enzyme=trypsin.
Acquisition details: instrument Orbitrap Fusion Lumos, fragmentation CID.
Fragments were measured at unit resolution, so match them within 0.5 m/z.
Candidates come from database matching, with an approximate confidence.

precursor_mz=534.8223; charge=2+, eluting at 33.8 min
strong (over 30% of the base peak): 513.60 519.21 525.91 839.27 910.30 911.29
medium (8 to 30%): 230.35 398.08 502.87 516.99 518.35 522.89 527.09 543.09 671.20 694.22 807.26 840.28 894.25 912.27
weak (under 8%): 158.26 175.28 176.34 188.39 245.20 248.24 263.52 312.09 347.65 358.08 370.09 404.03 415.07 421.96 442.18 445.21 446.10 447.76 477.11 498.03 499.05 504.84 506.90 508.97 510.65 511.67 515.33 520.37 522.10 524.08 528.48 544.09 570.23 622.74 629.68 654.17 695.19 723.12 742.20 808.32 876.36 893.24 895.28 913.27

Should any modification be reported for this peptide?
Yes: a TMT 6/10/11-plex tag on the N-terminus.

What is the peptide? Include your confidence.
[TMT6plex]-PAQPALSR
Conf.: 99%

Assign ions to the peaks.
358.08 (y3-NH3); 370.09 (a2); 398.08 (b2); 446.10 (y4); 498.03 (a3); 525.91 (precursor-H2O(2+)); 543.09 (y5); 544.09 (y5 13C); 654.17 (y6-NH3); 671.20 (y6); 694.22 (b5); 695.19 (b5 13C); 742.20 (y7); 807.26 (b6); 808.32 (b6 13C); 876.36 (b7-H2O); 894.25 (b7); 895.28 (b7 13C)

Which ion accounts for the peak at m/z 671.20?
m/z 671.20 is assigned as y6, that is, the last 6 residues (QPALSR), charge 1+.